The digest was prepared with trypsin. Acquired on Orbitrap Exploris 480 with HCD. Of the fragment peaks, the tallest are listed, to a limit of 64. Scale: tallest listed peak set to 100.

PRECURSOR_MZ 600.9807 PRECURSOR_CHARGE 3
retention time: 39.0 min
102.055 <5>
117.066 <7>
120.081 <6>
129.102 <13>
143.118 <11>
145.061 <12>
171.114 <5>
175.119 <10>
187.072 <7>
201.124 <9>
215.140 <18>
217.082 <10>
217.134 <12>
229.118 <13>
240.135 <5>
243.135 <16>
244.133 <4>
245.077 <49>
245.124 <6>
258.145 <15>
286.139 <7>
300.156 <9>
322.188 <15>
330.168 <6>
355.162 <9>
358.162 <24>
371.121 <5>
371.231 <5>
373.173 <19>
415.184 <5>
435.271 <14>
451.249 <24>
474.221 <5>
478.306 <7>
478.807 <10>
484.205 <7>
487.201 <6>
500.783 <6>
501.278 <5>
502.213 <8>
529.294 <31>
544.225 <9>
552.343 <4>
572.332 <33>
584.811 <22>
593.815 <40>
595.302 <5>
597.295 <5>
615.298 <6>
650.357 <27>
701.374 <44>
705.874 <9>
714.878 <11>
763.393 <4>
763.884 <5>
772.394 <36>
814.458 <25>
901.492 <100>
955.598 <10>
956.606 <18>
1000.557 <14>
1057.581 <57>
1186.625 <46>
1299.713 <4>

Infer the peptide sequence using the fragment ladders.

Taking the precursor at m/z 600.9807 with its charge of 3+, we get a neutral mass of 1799.920 Da.

y series, reading in from the C-terminus, initial value water plus a proton (19.018):
y1 175.119: +156.101 = R
y2 322.188: +147.069 = F
y3 435.271: +113.083 = L/I
y4 572.332: +137.061 = H
y5 701.374: +129.042 = E
y6 814.458: +113.084 = L/I
y7 901.492: +87.034 = S
y8 1000.557: +99.065 = V
y9 1057.581: +57.024 = G
y10 1186.625: +129.044 = E
y11 1299.713: +113.088 = L/I
From: last y ion; to: whole peptide (MH+); difference: 501.21 = residues not identified by this step

b series from the N-terminal end, starting value H+ (1.007):
b2 145.061: +144.054 = possibly G + S (order not shown)
b3 258.145: +113.084 = L/I
b4 373.173: +115.028 = D
b5 502.213: +129.040 = E
b6 615.298: +113.085 = L/I

Reading, N- to C-terminus: [144.054]LDELEGVSLEHLFR (unresolved stretches are given as masses). Read L as L or I.

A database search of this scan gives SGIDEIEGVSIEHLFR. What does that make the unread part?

144.054: SG, 144.053 by calculation
Whole peptide: calculated 1799.905 Da, measured 1799.920.

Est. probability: 99%
Ion assignments:
  102.055 immonium E
  117.066 a(2)
  120.081 immonium F
  143.118 internal GI-CO
  145.061 b(2)
  171.114 internal GI
  175.119 y(1)
  187.072 internal EG
  201.124 internal SI
  215.140 internal EI-CO
  217.082 internal DE-CO
  229.118 internal ID
  240.135 b(3)-H2O
  243.135 internal EI
  245.077 internal DE
  258.145 b(3)
  286.139 internal GID
  300.156 internal IEG
  322.188 y(2)
  330.168 internal SIE
  355.162 b(4)-H2O
  358.162 internal IDE
  373.173 b(4)
  415.184 internal GIDE
  435.271 y(3)
  451.249 y(7)²⁺
  474.221 a(5)
  484.205 b(5)-H2O
  487.201 internal DEIE
  500.783 y(8)²⁺
  502.213 b(5)
  529.294 y(9)²⁺
  572.332 y(4)
  584.811 y(10)-H2O²⁺
  593.815 y(10)²⁺
  595.302 parent-NH3³⁺
  615.298 b(6)
  650.357 y(11)²⁺
  701.374 y(5)
  705.874 y(12)-H2O²⁺
  714.878 y(12)²⁺
  763.393 y(13)-H2O²⁺
  763.884 y(13)-NH3²⁺
  772.394 y(13)²⁺
  814.458 y(6)
  901.492 y(7)
  1000.557 y(8)
  1057.581 y(9)
  1186.625 y(10)
  1299.713 y(11)